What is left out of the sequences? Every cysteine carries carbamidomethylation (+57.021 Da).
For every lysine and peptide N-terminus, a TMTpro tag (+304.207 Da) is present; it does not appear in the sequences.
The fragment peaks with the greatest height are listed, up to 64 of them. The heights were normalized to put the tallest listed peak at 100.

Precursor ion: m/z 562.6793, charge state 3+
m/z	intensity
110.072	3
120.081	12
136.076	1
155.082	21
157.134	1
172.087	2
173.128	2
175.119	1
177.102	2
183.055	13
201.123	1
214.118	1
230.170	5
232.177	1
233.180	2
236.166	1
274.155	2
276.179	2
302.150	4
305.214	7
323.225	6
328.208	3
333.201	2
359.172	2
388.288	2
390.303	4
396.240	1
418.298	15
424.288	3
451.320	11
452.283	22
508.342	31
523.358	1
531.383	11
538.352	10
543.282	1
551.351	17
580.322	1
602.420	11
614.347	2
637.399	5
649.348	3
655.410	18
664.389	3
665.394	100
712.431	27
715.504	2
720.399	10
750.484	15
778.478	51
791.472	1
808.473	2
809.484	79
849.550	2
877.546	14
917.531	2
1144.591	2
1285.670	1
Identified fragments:
y1 451.320
y2 508.342
y3 655.410
y3²⁺ 328.208
y4 712.431
y5 809.484
b1 452.283
b2 551.351
b3 665.394
b4 778.478
b5 877.546
a1 424.288
a2 523.358
a3 637.399
a4 750.484
a5 849.550
internal PG 155.082
internal VN 214.118
internal PGF 302.150
internal PGFG 359.172
imm(F) 120.081
intact tag 305.214
Candidates:
1. FVNIVPGFGK (prob. 0.99)
PTMs: only the fixed ones
Calculated monoisotopic mass: 1685.0162 Da
Error: -0.1 ppm
Backbone bonds with an ion: 9 of 9
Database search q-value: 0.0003
Species: Python bivittatus
Precursor neutral mass: 1685.016 Da

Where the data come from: The biological material was derived from Python bivittatus. Sample conditions: material: heart ventricle tissue; mixed: pooled feeding timepoints (TMT multiplex). Digested with trypsin. The mass spectrometer used for acquisition was Q Exactive HF-X. Fragment peaks have been charge-reduced to 1+ wherever their charge could be determined.